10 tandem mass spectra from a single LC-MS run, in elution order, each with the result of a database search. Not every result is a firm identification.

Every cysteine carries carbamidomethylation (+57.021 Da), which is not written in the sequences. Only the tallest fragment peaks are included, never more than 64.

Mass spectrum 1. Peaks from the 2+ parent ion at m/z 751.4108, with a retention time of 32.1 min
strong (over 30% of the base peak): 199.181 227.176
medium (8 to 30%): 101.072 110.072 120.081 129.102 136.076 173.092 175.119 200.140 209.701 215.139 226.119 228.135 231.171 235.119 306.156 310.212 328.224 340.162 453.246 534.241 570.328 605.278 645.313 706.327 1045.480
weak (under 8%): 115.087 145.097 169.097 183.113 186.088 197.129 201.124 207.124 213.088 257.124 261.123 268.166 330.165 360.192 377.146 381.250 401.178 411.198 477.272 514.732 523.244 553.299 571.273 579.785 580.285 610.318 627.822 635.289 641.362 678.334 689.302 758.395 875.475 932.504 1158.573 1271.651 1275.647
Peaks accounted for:
231.171	y2 +IV
570.328	y5 +PQN
641.362	y6 +A
875.475	y8 +PH
1275.647	y12
227.176	b2 +IL
328.224	b3 +T
932.504	b9
1271.651	b12 +PQN
553.299	y5-NH3
310.212	b3-H2O
381.250	b4-H2O
610.318	b6-NH3
627.822	b12-NH3^2
199.181	a2
306.156	int(PHA)
340.162	int(PQN)
401.178	int(TANN)
411.198	int(APQN)
453.246	int(PQNI)
645.313	int(PHAPQN)
101.072	immonium Q
110.072	immonium H
Likeliest peptide: ILTANNPHAPQNIV (85%)
Backbone bonds with an ion: 6 of 13
Peptide ends: one end was not made by the enzyme
Stretches of unproven order: A4-N6, P7-H8, P10-N12, I13-V14

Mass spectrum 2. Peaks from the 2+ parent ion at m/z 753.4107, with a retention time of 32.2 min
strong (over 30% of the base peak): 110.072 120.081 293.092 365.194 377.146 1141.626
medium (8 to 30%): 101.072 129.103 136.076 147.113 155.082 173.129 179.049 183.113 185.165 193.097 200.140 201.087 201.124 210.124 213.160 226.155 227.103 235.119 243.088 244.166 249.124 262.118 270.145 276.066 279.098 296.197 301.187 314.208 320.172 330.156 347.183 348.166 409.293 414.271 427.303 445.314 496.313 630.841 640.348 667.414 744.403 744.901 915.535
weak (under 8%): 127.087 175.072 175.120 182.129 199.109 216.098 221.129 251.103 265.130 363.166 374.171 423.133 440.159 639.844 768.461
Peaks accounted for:
147.113	y1 +K
244.166	y2 +P
301.187	y3 +G
414.271	y4 +L
667.414	y7 +GPV
768.461	y8 +T
915.535	y9 +F
1141.626	y11 +PE
639.844	y12^2 +H
365.194	b3 +QVH
129.103	y1-H2O
226.155	y2-H2O
496.313	y5-NH3
630.841	y12-H2O^2
210.124	b2-H2O
347.183	b3-H2O
348.166	b3-NH3
101.072	a1
200.140	a2
744.403	prec-H2O^2
744.901	prec-NH3^2
127.087	int(GP-CO)
155.082	int(GP)
185.165	int(VL-CO)
199.109	int(PE-CO)
213.160	int(VL)
221.129	int(FT-CO)
227.103	int(PE)
235.119	int(HP)
249.124	int(FT)
374.171	int(PEF)
110.072	immonium H
120.081	immonium F
640.348	y12^2 isotope
Likeliest peptide: QVHPEFTGPVLGPK (99%)
Backbone bonds with an ion: 9 of 13
Peptide ends: one end was not made by the enzyme
Stretches of unproven order: Q1-V2, P4-E5, G8-V10

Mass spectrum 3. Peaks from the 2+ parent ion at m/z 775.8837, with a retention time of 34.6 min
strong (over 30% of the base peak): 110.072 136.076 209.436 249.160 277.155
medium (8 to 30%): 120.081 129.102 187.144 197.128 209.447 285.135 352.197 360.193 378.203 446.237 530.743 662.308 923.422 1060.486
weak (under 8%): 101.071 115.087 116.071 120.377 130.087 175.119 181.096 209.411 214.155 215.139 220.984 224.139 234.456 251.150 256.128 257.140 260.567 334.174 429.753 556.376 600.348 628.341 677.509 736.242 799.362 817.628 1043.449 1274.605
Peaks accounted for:
116.071	y1 +P
446.237	y4 +SSR
662.308	y6 +TD
923.422	y8 +FN
1060.486	y9 +H
530.743	y9^2
1274.605	y11 +TI
277.155	b2 +YI
378.203	b3 +T
628.341	b5 +IH
1043.449	y9-NH3
360.193	b3-H2O
249.160	a2
600.348	a5
187.144	int(IT-CO)
197.128	int(IT-H2O)
215.139	int(IT)
251.150	int(IH)
257.140	int(HF-CO)
285.135	int(HF)
352.197	int(TIH)
110.072	immonium H
120.081	immonium F
136.076	immonium Y
Likeliest peptide: YITIHFNTDSSRP (99%)
Backbone bonds with an ion: 7 of 12
Peptide ends: one end was not made by the enzyme
Stretches of unproven order: Y1-I2, F6-N7, T8-D9, S10-R12

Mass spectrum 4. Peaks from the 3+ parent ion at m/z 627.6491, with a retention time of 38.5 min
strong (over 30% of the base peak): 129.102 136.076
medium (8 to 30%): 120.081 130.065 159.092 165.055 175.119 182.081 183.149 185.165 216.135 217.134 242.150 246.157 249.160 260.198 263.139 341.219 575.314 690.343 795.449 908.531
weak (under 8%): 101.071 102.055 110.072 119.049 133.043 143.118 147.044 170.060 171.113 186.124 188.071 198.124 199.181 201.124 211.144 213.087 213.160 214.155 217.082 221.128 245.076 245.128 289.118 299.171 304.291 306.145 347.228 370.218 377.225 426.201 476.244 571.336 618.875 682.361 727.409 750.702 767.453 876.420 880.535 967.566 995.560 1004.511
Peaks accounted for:
175.119	y1 +R
246.157	y2 +A
476.244	y4 +TE
575.314	y5 +V
690.343	y6 +D
876.420	y7 +W
727.409	b7
1004.511	b9 +YN
102.055	immonium E
136.076	immonium Y
159.092	immonium W
Likeliest peptide: GRILADTYNWDVTEAR via the M+1 peak (90%)
Backbone bonds with an ion: 7 of 15
Stretches of unproven order: G1-T7, Y8-N9, T13-E14

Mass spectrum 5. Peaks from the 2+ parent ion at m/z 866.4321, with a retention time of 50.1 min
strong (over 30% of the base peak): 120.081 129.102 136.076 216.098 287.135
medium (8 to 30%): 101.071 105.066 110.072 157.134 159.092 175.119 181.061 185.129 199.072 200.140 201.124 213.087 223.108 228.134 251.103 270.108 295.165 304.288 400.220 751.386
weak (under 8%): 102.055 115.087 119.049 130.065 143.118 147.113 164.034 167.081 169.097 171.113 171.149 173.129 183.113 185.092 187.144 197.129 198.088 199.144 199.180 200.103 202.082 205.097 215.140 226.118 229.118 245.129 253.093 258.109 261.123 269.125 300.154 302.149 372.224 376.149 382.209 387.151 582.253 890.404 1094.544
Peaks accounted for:
295.165	y2 +YL
890.404	y8
216.098	b2 +SQ
287.135	b3 +A
400.220	b4 +L
1094.544	b10
198.088	b2-H2O
199.072	b2-NH3
269.125	b3-H2O
270.108	b3-NH3
382.209	b4-H2O
372.224	a4
157.134	int(AL-CO)
185.129	int(AL)
187.144	int(LT-CO)
197.129	int(LT-H2O)
200.103	int(QA)
201.124	int(EV-CO)
202.082	int(NS)
215.140	int(LT)
223.108	int(SY-CO)
229.118	int(EV)
251.103	int(SY)
253.093	int(HD)
258.109	int(DAA)
101.071	immonium Q
102.055	immonium E
110.072	immonium H
136.076	immonium Y
Likeliest peptide: SQALLTEVHDAANSYL (85%)
Backbone bonds with an ion: 6 of 15
Peptide ends: one end was not made by the enzyme
Stretches of unproven order: S1-Q2, L5-V8, H9-D10, A11-S14, Y15-L16

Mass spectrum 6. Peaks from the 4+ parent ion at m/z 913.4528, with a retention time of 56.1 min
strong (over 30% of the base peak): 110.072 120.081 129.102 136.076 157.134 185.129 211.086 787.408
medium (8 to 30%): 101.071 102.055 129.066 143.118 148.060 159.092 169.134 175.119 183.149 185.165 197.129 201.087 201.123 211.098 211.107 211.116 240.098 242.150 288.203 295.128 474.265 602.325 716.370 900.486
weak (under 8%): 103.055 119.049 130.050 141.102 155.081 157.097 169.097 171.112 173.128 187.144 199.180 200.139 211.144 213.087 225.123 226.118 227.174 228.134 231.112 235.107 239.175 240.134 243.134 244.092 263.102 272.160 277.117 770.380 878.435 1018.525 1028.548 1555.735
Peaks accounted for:
175.119	y1 +R
288.203	y2 +L
474.265	y4 +GE
602.325	y5 +Q
716.370	y6 +N
787.408	y7 +A
900.486	y8 +L
1028.548	y9 +Q
185.129	b2 +LA
770.380	y7-NH3
157.134	a2
242.150	int(LGA)
244.092	int(AGD)
272.160	int(AVT)
101.071	immonium Q
102.055	immonium E
110.072	immonium H
136.076	immonium Y
Likeliest peptide: LAVTDADHPSSAGDLGALTAHLGSYAEQLANQGELR via the M+2 peak (90%)
Backbone bonds with an ion: 9 of 35
Stretches of unproven order: L1-A2, V3-E27, G33-E34

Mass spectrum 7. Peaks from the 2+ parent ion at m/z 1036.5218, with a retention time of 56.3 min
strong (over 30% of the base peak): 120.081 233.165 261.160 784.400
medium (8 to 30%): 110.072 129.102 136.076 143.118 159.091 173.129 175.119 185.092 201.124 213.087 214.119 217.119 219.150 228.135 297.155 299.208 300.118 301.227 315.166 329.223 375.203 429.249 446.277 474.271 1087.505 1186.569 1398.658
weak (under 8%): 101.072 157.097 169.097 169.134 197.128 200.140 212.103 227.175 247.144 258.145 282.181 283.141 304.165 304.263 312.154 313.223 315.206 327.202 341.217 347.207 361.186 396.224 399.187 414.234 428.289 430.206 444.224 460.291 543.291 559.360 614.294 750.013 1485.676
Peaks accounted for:
614.294	y4
784.400	y6 +GL
1087.505	y9 +STD
1186.569	y10 +V
1398.658	y12 +PD
1485.676	y13 +S
261.160	b2 +IF
474.271	b5 +VGG
233.165	a2
446.277	a5
129.102	int(VG-CO)
157.097	int(VG)
173.129	int(LS-CO)
185.092	int(SP)
201.124	int(LS)
213.087	int(PD)
214.119	int(VGG)
219.150	int(FV-CO)
228.135	int(GGL)
247.144	int(FV)
258.145	int(GLS)
300.118	int(SPD)
304.165	int(FVG)
312.154	int(PDV)
315.166	int(GGLS)
327.202	int(VGGL)
361.186	int(FVGG)
399.187	int(SPDV)
120.081	immonium F
136.076	immonium Y
Likeliest peptide: IFVGGLSPDVSTDGLREYF (90%)
Backbone bonds with an ion: 8 of 18
Peptide ends: one end was not made by the enzyme
Stretches of unproven order: I1-F2, V3-G5, P8-D9, S11-D13, G14-L15, R16-F19

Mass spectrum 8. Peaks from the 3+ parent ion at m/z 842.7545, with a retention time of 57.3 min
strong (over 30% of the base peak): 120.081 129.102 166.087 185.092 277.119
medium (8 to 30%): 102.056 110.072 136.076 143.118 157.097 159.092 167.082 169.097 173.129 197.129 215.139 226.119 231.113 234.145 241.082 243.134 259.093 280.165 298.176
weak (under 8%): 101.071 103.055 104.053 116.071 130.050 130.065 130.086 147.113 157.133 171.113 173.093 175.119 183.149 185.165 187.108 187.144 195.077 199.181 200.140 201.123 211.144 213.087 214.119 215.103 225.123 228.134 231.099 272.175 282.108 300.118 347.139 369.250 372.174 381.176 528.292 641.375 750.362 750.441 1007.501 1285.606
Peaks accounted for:
147.113	y1 +K
234.145	y2 +S
1285.606	y12
1007.501	y20^2
215.103	b2 +VD
129.102	y1-H2O
130.086	y1-NH3
381.176	b4-H2O
187.108	a2
214.119	int(VGG)
280.165	int(PSI-H2O)
282.108	int(DPS-H2O)
298.176	int(PSI)
300.118	int(DPS)
347.139	int(GGMT)
104.053	immonium M
120.081	immonium F
Likeliest peptide: VDPSIVGGMTVAIGDKFVDMSTASK via the M+1 peak (50%); ELELRADQESREAPKPEEAAEK via the M+1 peak (10%)

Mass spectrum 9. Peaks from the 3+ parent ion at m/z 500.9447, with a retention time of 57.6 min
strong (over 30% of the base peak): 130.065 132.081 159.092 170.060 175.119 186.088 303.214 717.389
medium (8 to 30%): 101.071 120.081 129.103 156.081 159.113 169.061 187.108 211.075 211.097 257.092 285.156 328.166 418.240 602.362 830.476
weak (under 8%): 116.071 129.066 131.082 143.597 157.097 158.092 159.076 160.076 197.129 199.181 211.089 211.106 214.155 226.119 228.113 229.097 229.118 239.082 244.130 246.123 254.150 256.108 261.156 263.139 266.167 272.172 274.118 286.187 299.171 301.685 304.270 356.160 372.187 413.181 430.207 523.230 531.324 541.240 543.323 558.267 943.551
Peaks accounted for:
175.119	y1 +R
303.214	y2 +K
418.240	y3 +D
531.324	y4 +L
266.167	y4^2
602.362	y5 +A
301.685	y5^2
717.389	y6 +D
830.476	y7 +L
943.551	y8 +I
274.118	b2 +WS
430.207	b4 +VG
558.267	b5 +Q
158.092	y1-NH3
286.187	y2-NH3
143.597	y2-NH3^2
256.108	b2-H2O
541.240	b5-NH3
246.123	a2
129.103	int(VG-CO)
157.097	int(VG)
159.113	int(SV-CO)
186.088	int(GQ)
187.108	int(SV)
229.118	int(LD)
244.130	int(DK)
285.156	int(VGQ)
299.171	int(GQI)
372.187	int(SVGQ)
101.071	immonium Q
159.092	immonium W
Likeliest peptide: WSVGQILDALDKR (99%)
Backbone bonds with an ion: 10 of 12
Peptide ends: one end was not made by the enzyme
Stretches of unproven order: W1-S2, V3-G4

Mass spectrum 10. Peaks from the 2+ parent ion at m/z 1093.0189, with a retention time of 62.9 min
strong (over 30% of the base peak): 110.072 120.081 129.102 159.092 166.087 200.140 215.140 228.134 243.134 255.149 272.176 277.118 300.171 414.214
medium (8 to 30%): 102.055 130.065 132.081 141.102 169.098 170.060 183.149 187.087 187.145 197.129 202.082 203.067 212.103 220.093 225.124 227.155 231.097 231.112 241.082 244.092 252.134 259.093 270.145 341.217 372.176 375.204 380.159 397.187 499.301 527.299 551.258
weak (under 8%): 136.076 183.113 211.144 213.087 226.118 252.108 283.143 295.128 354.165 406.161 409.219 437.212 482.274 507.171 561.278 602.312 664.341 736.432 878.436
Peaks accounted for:
166.087	y1 +F
295.128	y2 +E
300.171	b2 +WL
414.214	b3 +N
527.299	b4 +L
277.118	y2-H2O
406.161	y3-H2O
397.187	b3-NH3
272.176	a2
499.301	a4
187.145	int(TI-CO)
197.129	int(TI-H2O)
200.140	int(LN-CO)
215.140	int(TI)
225.124	int(IE-H2O)
228.134	int(LN)
231.097	int(EE-CO)
241.082	int(EE-H2O)
243.134	int(IE)
259.093	int(EE)
341.217	int(LNL)
354.165	int(ELE-H2O)
372.176	int(ELE)
375.204	int(NLF)
507.171	int(FDED)
102.055	immonium E
120.081	immonium F
159.092	immonium W
Likeliest peptide: WLNLFDEDKSGTIELEEF (80%)

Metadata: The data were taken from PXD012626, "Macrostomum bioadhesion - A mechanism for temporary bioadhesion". Sampled organism(s): Macrostomum lignano. Sample details: strain: DV1. The protease here was trypsin. The mass spectrometer used was Q Exactive, with HCD as the fragmentation method.